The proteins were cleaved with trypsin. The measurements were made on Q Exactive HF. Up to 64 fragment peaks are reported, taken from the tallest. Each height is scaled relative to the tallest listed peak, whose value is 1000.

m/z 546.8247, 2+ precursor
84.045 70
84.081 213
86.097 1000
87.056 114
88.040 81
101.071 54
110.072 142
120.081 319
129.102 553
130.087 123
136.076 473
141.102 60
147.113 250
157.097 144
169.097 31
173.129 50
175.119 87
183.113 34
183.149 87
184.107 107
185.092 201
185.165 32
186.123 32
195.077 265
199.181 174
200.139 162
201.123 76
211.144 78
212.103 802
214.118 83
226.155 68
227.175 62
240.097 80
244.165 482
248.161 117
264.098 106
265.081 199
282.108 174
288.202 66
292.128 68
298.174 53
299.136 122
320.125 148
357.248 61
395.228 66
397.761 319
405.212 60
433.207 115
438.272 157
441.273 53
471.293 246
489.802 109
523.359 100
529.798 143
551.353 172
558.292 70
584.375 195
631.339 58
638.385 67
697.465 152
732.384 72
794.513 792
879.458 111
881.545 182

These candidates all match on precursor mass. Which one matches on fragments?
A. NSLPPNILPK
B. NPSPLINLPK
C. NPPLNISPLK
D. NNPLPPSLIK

Choice B (NPSPLINLPK). Matched ions (b and y): 5 for A, 13 for B, 6 for C and 2 for D.

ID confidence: firm
What each peak is: {"84.081": "Imm-K-NH3", "86.097": "Imm-L/I", "87.056": "a1", "129.102": "y1-H2O", "130.087": "y1-NH3", "147.113": "y1", "157.097": "int(PS-CO)", "183.149": "int(PL-CO)", "184.107": "a2", "185.092": "int(PS)", "195.077": "b2-NH3", "199.181": "int(LI-CO)", "211.144": "int(PL)", "212.103": "b2", "226.155": "y2-H2O", "227.175": "int(LI)", "244.165": "y2", "282.108": "b3-NH3", "298.174": "int(SPL)", "299.136": "b3", "357.248": "y3", "395.228": "int(PSPL)", "397.761": "y7²⁺", "438.272": "int(PLIN)", "441.273": "y8²⁺", "471.293": "y4", "489.802": "y9²⁺", "551.353": "int(PLINL)", "584.375": "y5", "697.465": "y6", "794.513": "y7", "881.545": "y8"}